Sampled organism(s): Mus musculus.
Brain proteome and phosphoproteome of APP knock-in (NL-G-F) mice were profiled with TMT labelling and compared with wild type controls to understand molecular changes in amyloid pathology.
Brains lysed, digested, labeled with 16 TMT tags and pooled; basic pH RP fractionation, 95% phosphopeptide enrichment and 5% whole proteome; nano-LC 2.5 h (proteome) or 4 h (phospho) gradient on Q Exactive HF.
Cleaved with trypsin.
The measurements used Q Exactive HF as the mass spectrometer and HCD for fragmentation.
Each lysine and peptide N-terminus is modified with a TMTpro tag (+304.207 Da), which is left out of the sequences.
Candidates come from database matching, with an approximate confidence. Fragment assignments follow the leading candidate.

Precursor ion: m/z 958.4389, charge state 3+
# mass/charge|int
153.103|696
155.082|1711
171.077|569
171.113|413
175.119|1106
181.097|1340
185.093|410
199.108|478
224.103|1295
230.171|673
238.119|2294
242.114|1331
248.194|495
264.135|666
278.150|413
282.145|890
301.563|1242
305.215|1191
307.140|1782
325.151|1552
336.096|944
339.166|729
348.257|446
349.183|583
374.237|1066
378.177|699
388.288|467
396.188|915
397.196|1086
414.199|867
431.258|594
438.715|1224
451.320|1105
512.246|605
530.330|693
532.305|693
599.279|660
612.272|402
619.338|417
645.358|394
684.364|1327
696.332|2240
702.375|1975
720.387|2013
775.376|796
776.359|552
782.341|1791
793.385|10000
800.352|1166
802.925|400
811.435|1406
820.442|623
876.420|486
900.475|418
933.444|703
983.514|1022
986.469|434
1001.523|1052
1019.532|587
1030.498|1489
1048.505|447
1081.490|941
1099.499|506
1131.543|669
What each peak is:
175.12	y1
349.18	y3
512.25	y4
599.28	y5
696.33	y6
793.39	y7
397.20	y7^2
775.38	y7-H2O
776.36	y7-NH3
876.42	y8-H3PO4
438.72	y8-H3PO4^2
933.44	y9-H3PO4
1030.50	y10-H3PO4
1131.54	y11-H3PO4
431.26	b2-H3PO4
532.31	b3-H3PO4
612.27	b3-H2O
619.34	b4-H3PO4
720.39	b5-H3PO4
800.35	b5-H2O
1019.53	b8-H3PO4
1099.50	b8-H2O
155.08	internal PG
171.11	internal TP-CO
181.10	internal TP-H2O
185.09	internal PS
199.11	internal TP
224.10	internal PGS-H2O
242.11	internal PGS
264.14	internal PPS-H2O
282.15	internal PPS
336.10	internal PGT[Phospho]
414.20	internal PGSTA
305.22	intact tag
Rank 1: S[Phospho]GTSTPTTPGSTAITPGT[Phospho]PPSYSSR picked at isotope +1 - strong, 90%
Modified residues: phosphorylation on S1 and phosphorylation on T18
Matched intensity: 59%
Cleavages seen: 6 of 24
From protein: Microtubule-associated protein 2 (Map2, P20357)
Species: Mus musculus
Neutral mass: 2872.295 Da (M+1 peak)
Residues whose order the peaks leave open: S1-T18